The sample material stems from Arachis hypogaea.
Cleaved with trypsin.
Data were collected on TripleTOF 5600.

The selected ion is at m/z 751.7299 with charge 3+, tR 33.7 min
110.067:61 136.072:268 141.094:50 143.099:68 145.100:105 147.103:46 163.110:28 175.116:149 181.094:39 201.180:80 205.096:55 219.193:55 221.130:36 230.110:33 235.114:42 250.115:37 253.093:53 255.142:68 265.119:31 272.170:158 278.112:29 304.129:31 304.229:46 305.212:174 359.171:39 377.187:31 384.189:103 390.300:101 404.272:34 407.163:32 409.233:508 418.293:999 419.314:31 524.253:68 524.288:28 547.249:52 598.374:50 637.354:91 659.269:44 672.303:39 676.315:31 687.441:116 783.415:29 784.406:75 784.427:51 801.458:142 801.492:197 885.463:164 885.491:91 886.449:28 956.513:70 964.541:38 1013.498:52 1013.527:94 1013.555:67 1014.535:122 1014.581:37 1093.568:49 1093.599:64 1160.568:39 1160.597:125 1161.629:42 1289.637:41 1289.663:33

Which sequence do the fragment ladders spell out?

The 3+ precursor at m/z 751.7299 corresponds to a neutral mass of 2252.168 Da.

y ions read from the C-terminal end; the starting point is water plus a proton (19.018):
y1 175.116: +156.098 = R
y2 272.170: +97.054 = P
y3 409.233: +137.063 = H
y4 524.253: +115.020 = D
y5 637.354: +113.101 = L/I
y6 784.406: +147.052 = F
y7 885.463: +101.057 = T
y8 956.513: +71.050 = A
y9 1013.527: +57.014 = G
y10 1160.597: +147.070 = F
y11 1289.637: +129.040 = E
The whole peptide (MH+) lies 963.54 above the last y ion, matching a stretch of undetermined residues

Series: b; read from: N-terminus; start: a proton (1.007):
b1 418.293: +417.286 = L/I with the terminal +304.21
b 687.441: +269.148 = a stretch of undetermined residues
b 801.492: +114.051 = N
b 964.541: +163.049 = Y
b 1093.568: +129.027 = E

From these steps alone: [iTRAQ8plex]-L[269.148 Da]NYEFGATFLDHPR. I and L are not distinguished.

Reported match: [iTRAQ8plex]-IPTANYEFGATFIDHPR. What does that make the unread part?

PTA weighs 269.138, for the gap of 269.148.
Peptide mass: 2252.153 Da (calculated).

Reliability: almost certain
Fragment annotation:
418.293,b1
409.233,y3
801.492,b5
305.212,tag ion
885.463,y7
272.170,y2
175.116,y1
1160.597,y10
687.441,b4
384.189,y6-NH3++
390.300,a1
1013.527,y9
637.354,y5
784.406,y6
956.513,y8
255.142,y2-NH3
524.253,y4
253.093,int. DH
1093.568,b7
1289.637,y11
964.541,b6